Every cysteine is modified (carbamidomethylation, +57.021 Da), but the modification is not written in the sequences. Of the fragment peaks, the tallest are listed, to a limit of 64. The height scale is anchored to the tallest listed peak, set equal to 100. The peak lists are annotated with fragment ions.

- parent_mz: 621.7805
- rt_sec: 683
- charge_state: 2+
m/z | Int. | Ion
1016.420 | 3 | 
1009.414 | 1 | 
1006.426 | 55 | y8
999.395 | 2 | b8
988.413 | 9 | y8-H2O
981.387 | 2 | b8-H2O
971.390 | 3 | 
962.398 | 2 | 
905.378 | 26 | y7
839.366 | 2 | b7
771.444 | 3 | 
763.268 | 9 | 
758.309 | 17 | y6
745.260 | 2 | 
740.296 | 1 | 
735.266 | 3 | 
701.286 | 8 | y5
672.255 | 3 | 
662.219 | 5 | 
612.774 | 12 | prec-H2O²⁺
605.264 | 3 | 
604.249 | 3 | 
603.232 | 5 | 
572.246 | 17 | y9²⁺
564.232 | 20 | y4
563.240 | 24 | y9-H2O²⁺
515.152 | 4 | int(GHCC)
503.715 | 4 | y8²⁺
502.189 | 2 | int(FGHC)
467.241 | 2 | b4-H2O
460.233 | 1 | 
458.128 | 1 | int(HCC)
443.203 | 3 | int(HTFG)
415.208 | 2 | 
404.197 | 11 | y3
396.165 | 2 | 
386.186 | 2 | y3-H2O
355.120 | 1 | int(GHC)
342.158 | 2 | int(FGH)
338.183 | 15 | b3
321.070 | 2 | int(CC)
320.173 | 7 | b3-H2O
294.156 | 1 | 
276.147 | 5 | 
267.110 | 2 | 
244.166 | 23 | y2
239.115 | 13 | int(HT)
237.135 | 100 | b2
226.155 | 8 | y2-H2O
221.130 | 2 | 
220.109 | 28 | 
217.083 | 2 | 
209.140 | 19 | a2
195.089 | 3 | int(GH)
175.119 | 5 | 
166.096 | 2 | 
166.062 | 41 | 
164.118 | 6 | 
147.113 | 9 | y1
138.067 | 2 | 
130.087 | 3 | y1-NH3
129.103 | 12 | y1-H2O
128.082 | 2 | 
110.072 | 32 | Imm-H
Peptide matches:
  VHTFGHCCPK, probability 0.99
Modified residues: only the fixed ones
Chemical formula: C53H79N17O14S2
Theoretical neutral mass: 1241.5434 Da
Precursor mass error: +2.5 ppm
Matched intensity: 76%
Organism: Homo sapiens

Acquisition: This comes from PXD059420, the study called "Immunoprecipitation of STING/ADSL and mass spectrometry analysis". This one is from Homo sapiens. The sample: strain: BT-549; material: cells; genotype: Flag-STING expression; treatment: anti-Flag immunoprecipitation. Proteolysis: trypsin. The instrument in this experiment was LTQ Orbitrap Elite; ions were fragmented by HCD.